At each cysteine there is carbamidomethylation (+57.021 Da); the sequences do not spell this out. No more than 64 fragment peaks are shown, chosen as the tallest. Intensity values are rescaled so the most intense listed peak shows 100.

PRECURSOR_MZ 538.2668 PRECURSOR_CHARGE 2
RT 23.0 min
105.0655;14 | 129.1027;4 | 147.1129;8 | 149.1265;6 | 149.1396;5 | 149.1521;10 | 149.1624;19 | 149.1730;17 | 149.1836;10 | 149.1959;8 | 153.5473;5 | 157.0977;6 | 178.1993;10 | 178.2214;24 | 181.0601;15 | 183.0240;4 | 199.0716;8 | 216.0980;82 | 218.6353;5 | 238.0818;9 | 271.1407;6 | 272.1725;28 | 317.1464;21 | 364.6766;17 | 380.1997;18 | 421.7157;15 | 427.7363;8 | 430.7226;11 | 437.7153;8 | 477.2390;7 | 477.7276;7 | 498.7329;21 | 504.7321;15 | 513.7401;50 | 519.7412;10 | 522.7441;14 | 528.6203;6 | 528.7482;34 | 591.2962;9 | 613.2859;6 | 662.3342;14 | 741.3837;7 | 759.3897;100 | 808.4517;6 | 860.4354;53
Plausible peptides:
1. SQTPAEDTVK - 99%
Modified residues: none | Elemental formula: C44H74N12O19 | Calculated monoisotopic mass: 1074.5193 Da | Mass error: -0.3 ppm | Share of listed intensity explained: 47% | From protein: Immunoglobulin G-binding protein G (spg, P06654) | Organism: Streptococcus sp. | Neutral mass: 1074.519 Da | Order taken from the database: S1-Q2, E6-V9
Ions assigned: y1-H2O (129.1027); y1 (147.1129); b2-NH3 (199.0716); b2 (216.0980); b3 (317.1464); y7^2+ (380.1997); y8-H2O^2+ (421.7157); y8^2+ (430.7226); y5 (591.2962); internal PAEDTV (613.2859); y6 (662.3342); y7-H2O (741.3837); y7 (759.3897); y8 (860.4354)

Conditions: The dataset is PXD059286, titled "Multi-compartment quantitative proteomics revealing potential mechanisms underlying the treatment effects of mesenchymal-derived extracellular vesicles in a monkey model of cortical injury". The sample was taken from Macaca mulatta. High Select depletion of abundant plasma proteins, detergent-cocktail extraction, precipitation and on-pellet trypsin digestion (SEPOD); nano-LC on 65 cm CSH C18 column, 180 min gradient, Orbitrap Fusion Lumos DDA, 240k MS1, HCD MS2 in Orbitrap. Experimental condition: material: depleted plasma; health: cortical injury of primary motor cortex; time: 14 days after injury (before second infusion). Enzyme: trypsin. Note that the data were acquired on Orbitrap Fusion Lumos with HCD fragmentation.